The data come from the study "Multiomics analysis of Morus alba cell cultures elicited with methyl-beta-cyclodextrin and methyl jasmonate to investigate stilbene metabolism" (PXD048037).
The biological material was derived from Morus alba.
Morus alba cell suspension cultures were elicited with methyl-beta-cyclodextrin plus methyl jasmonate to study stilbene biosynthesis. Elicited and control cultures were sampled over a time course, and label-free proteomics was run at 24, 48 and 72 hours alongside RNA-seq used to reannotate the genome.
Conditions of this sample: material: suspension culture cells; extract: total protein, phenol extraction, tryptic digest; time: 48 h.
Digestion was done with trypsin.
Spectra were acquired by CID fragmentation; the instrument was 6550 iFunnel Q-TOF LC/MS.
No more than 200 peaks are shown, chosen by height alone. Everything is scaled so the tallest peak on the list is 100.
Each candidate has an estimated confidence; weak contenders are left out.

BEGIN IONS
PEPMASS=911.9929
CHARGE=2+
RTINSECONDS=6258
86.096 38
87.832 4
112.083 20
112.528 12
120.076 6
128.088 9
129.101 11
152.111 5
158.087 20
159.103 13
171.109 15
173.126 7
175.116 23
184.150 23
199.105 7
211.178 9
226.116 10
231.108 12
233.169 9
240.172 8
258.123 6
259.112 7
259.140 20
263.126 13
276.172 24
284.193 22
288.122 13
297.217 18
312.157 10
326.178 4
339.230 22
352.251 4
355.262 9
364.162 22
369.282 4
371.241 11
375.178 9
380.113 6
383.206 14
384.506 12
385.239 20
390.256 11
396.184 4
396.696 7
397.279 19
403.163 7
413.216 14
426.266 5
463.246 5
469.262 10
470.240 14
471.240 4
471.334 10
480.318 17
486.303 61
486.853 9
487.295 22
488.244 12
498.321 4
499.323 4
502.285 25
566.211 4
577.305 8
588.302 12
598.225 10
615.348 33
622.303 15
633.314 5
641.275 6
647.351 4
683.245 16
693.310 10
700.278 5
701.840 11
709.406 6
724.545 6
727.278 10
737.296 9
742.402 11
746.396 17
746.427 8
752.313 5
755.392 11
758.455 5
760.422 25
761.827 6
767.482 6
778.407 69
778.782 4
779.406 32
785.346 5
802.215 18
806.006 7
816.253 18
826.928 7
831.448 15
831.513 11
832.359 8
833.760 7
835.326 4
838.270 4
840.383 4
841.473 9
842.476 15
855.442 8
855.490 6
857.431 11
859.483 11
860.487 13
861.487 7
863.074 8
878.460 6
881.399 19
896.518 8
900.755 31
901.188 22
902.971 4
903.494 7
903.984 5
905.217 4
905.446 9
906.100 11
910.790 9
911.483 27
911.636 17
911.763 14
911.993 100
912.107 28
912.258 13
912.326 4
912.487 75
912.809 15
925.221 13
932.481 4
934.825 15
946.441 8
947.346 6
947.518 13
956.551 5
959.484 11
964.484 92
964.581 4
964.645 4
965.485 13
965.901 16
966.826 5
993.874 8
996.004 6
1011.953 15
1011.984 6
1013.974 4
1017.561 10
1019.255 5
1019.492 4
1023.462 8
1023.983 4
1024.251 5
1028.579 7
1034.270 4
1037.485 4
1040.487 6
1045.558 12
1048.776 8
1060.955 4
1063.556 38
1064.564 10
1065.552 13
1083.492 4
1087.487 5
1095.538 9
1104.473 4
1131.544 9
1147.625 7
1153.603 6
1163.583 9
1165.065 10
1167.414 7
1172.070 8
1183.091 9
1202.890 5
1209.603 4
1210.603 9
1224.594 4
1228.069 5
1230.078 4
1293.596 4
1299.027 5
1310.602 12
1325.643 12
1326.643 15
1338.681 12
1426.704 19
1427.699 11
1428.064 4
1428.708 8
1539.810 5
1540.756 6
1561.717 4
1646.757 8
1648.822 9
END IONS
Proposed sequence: IGILTDFVWYEPLTR
Certainty: 0.99
Lower-ranked matches: none
Mods: none
Chemical formula: C88H131N19O23
Monoisotopic mass: 1821.9665 Da
Source protein: Beta-glucosidase 44 (L484_017397, W9R530)
Position in protein: 272-286
Precursor neutral mass: 1821.971 Da
Order taken from the database: P12-L13
Assigned peaks: 86.096 -> immonium L/I, 171.109 -> b2, 175.116 -> y1, 259.140 -> y2-NH3, 276.172 -> y2, 284.193 -> b3, 369.282 -> a4, 371.241 -> y3-H2O, 397.279 -> b4, 480.318 -> b5-H2O, 486.303 -> y4, 498.321 -> b5, 615.348 -> y5, 742.402 -> b7-H2O, 760.422 -> b7, 778.407 -> y6, 779.406 -> y6 iso1, 826.928 -> y13 2+, 841.473 -> b8-H2O, 855.442 -> y14 2+, 859.483 -> b8, 902.971 -> p-H2O 2+, 964.484 -> y7, 965.485 -> y7 iso1, 1045.558 -> b9, 1063.556 -> y8, 1064.564 -> y8 iso1, 1210.603 -> y9, 1325.643 -> y10, 1326.643 -> y10 iso1, 1426.704 -> y11, 1427.699 -> y11 iso1, 1428.708 -> y11 iso2, 1648.822 -> b14